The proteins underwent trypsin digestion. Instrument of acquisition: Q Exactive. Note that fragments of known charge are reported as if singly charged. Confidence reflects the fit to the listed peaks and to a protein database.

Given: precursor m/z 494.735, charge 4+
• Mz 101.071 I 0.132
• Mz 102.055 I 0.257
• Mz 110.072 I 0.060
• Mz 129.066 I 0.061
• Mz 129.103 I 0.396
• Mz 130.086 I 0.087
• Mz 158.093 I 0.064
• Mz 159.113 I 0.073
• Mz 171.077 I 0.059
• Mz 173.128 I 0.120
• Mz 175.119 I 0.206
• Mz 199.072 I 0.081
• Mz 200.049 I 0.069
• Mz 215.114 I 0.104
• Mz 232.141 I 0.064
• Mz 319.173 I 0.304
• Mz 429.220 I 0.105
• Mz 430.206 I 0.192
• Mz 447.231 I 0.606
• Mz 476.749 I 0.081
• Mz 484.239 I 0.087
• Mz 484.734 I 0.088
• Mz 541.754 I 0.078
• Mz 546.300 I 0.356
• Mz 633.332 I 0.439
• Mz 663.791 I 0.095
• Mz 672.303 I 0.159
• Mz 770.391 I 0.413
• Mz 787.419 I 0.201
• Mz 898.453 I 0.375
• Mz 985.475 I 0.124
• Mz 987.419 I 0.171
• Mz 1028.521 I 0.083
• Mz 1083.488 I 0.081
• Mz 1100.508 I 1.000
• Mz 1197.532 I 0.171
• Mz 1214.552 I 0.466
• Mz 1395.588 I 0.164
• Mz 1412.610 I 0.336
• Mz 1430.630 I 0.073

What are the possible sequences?
1. RRPSGSEQSDNESVQSGR, probability 99%

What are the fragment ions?
1100.51 b10 | 447.23 y4 | 1214.55 b11 | 633.33 y6 | 770.39 b7 | 898.45 b8 | 546.30 y5 | 1412.61 b13-H2O | 319.17 y3 | 102.06 imm. E | 175.12 y1 | 430.21 y4-NH3 | 1197.53 b11-NH3 | 672.30 b12++ | 101.07 imm. Q | 985.48 b9 | 429.22 y4-H2O | 215.11 y2-NH3 | 663.79 b12-NH3++ | 484.73 b9-NH3++ | 484.24 b9-H2O++ | 1083.49 b10-NH3 | 541.75 b10-H2O++ | 1430.63 b13 | 158.09 y1-NH3 | 232.14 y2

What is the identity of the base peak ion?
The ion observed at m/z 1100.508 is b10. It represents the first 10 residues (RRPSGSEQSD), charge 1+.

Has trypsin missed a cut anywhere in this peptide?
1 altogether: after R1.